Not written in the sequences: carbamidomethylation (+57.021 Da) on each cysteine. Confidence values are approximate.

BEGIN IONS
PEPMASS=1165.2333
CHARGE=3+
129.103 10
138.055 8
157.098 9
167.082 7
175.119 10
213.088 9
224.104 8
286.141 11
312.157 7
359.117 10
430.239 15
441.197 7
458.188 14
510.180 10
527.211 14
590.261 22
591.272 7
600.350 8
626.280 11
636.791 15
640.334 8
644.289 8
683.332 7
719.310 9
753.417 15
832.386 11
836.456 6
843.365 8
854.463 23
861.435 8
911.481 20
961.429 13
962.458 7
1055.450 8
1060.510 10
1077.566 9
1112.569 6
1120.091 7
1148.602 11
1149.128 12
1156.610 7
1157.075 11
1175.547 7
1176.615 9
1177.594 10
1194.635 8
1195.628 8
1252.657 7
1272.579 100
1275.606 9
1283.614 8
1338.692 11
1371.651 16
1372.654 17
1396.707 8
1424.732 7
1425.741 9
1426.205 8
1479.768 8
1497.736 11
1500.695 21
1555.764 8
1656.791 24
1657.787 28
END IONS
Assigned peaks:
mz,ion
590.261,y5
719.310,y6
832.386,y7
961.429,y8
1060.510,y9
1272.579,y11
636.791,y11++
1371.651,y12
1500.695,y13
1656.791,y15
359.117,b4
458.188,b5
644.289,b7
1283.614,b13
1396.707,b14
1497.736,b15
129.103,y1-H2O
527.211,b6-H2O
626.280,b7-H2O
157.098,int VG
213.088,int PD
286.141,int ADV
312.157,int VPD
441.197,int EVPD
640.334,int PKLEGD
1372.654,y12 iso1
1657.787,y15 iso1
What it could be:
1) GDADVSVPKLEGDLTGPSVGVEVPDVELECPDAK (confidence 90%)
Modified residues: only the fixed ones
Mass error: -1.1 ppm
Cleavages seen: 15 of 33
Source protein: Neuroblast differentiation-associated protein AHNAK (AHNAK, Q09666)
Organism: Homo sapiens
Order not shown by the fragments: G1-D4, S6-V7, P8-D13, G16-V19, G20-V21, P24-D25, C30-K34

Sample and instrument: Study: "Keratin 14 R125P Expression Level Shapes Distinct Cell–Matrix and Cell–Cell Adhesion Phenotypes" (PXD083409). Material from Homo sapiens was analysed. Conditions of this sample: material: integrin adhesion complexes from keratinocytes; time: 72 h culture; extract: DTBP-crosslinked integrin adhesion complex isolation, in-gel trypsin digestion. Proteolysis was carried out with trypsin. The spectra were recorded on Q Exactive HF.